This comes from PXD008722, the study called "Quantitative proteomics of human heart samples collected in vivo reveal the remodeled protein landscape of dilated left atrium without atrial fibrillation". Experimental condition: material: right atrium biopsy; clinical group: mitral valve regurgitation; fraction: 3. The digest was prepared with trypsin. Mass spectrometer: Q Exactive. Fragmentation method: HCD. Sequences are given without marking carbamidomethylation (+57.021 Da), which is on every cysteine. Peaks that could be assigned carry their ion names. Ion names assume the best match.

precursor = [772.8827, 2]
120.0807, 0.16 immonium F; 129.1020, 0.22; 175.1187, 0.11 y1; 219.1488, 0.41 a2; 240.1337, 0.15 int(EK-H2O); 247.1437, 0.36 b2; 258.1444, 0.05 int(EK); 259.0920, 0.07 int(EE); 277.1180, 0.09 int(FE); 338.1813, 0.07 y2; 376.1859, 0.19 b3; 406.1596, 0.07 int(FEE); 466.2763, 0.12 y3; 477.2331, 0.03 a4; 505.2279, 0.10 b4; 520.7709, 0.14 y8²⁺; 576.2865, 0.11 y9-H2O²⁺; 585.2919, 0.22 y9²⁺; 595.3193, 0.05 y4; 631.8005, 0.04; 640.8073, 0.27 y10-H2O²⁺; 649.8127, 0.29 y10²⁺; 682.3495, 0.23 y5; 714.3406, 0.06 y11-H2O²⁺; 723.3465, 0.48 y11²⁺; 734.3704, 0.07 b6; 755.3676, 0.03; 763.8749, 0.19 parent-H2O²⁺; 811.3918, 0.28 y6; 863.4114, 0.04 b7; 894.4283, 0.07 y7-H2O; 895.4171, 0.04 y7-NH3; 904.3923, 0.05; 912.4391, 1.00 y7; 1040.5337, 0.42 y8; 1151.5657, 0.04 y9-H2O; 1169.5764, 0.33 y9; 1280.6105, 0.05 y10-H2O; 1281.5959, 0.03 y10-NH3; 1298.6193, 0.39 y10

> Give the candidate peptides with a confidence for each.
VFEEKTESEKYR - 99%

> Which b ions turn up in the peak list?
b2, b3, b4, b6 and b7.

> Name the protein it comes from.
Mitochondrial transcription rescue factor 1 (MTRES1, Q9P0P8), residues 211 to 222.